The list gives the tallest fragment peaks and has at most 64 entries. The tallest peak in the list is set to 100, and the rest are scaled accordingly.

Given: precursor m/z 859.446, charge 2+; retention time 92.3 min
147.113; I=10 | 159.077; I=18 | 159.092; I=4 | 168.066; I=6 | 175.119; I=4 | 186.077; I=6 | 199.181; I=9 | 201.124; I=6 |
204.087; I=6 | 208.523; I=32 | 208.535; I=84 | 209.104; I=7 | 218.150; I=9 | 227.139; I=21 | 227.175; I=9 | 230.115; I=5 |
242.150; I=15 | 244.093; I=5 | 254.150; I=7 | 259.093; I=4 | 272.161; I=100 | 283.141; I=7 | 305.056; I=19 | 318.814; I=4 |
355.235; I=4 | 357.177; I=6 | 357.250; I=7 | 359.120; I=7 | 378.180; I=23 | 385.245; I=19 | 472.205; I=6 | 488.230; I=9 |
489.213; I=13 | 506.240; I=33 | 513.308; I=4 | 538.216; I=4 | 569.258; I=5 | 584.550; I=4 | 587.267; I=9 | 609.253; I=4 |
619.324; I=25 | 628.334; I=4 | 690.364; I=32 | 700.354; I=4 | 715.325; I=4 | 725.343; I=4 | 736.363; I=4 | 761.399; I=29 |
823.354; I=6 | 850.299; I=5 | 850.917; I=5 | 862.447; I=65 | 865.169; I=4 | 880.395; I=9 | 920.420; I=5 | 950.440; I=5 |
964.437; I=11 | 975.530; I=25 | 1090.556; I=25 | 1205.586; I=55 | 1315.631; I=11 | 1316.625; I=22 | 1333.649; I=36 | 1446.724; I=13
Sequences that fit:
1. SALLQDDITAAIQC(cam)AK (prob. 99%)
Mods: carbamidomethylation on C14
Theoretical neutral mass: 1716.8716 Da
Intensity explained: 69%
Cleavages seen: 14 of 15
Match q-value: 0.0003
Order not shown by the fragments: S1-A2
Fragment annotation:
147.113; I=10 [y(1)] | 159.077; I=18 [b(2)] | 159.092; I=4 [unknown] | 168.066; I=6 [unknown] | 175.119; I=4 [unknown] | 186.077; I=6 [unknown] | 199.181; I=9 [int. LL-CO] | 201.124; I=6 [y(2)-NH3] |
204.087; I=6 [unknown] | 208.523; I=32 [unknown] | 208.535; I=84 [unknown] | 209.104; I=7 [unknown] | 218.150; I=9 [y(2)] | 227.139; I=21 [unknown] | 227.175; I=9 [int. LL] | 230.115; I=5 [unknown] |
242.150; I=15 [int. LQ] | 244.093; I=5 [int. QD] | 254.150; I=7 [b(3)-H2O] | 259.093; I=4 [unknown] | 272.161; I=100 [b(3)] | 283.141; I=7 [unknown] | 305.056; I=19 [unknown] | 318.814; I=4 [unknown] |
355.235; I=4 [int. LLQ] | 357.177; I=6 [int. LQD] | 357.250; I=7 [a(4)] | 359.120; I=7 [int. QDD] | 378.180; I=23 [y(3)] | 385.245; I=19 [b(4)] | 472.205; I=6 [int. LQDD] | 488.230; I=9 [y(4)-H2O] |
489.213; I=13 [y(4)-NH3] | 506.240; I=33 [y(4)] | 513.308; I=4 [b(5)] | 538.216; I=4 [unknown] | 569.258; I=5 [unknown] | 584.550; I=4 [unknown] | 587.267; I=9 [unknown] | 609.253; I=4 [unknown] |
619.324; I=25 [y(5)] | 628.334; I=4 [b(6)] | 690.364; I=32 [y(6)] | 700.354; I=4 [unknown] | 715.325; I=4 [unknown] | 725.343; I=4 [b(7)-H2O] | 736.363; I=4 [unknown] | 761.399; I=29 [y(7)] |
823.354; I=6 [unknown] | 850.299; I=5 [unknown] | 850.917; I=5 [unknown] | 862.447; I=65 [y(8)] | 865.169; I=4 [unknown] | 880.395; I=9 [unknown] | 920.420; I=5 [unknown] | 950.440; I=5 [unknown] |
964.437; I=11 [unknown] | 975.530; I=25 [y(9)] | 1090.556; I=25 [y(10)] | 1205.586; I=55 [y(11)] | 1315.631; I=11 [y(12)-H2O] | 1316.625; I=22 [y(12)-NH3] | 1333.649; I=36 [y(12)] | 1446.724; I=13 [y(13)]

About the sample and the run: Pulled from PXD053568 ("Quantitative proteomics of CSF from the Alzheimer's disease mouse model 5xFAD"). The sample under study is from Mus musculus. Sample conditions: material: cerebrospinal fluid. The protease used was trypsin. Acquisition: HCD on Q Exactive HF.